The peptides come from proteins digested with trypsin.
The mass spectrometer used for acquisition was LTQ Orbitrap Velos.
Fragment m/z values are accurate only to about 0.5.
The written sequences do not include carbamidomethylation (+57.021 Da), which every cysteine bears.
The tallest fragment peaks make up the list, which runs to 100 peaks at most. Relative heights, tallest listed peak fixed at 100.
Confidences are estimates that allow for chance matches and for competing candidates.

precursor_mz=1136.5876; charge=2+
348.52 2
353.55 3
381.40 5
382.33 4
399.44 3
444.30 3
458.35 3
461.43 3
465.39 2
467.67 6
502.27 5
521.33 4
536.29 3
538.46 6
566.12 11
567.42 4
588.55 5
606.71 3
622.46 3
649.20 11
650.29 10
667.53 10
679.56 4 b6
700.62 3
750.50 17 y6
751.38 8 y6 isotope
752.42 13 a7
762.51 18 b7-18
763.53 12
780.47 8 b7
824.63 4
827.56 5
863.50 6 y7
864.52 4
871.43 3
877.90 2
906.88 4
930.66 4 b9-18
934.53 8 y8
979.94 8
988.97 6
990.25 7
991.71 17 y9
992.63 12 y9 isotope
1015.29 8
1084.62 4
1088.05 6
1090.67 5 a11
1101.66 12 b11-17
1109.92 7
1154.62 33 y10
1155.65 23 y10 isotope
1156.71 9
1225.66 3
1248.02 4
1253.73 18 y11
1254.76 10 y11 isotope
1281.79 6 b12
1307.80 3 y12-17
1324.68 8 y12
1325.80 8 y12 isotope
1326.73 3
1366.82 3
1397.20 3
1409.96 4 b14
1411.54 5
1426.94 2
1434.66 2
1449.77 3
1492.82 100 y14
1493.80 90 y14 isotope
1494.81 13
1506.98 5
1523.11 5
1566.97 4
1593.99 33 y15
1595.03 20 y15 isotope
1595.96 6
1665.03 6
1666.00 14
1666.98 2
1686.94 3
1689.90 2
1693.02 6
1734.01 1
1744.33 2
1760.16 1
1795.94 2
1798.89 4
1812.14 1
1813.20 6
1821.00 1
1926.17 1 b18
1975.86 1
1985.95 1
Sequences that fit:
#1 LIAYFATPAAVYGAICENLSK - 99%
Mods: only the fixed ones | Monoisotopic mass: 2271.1609 Da | Precursor neutral mass: 2271.161 Da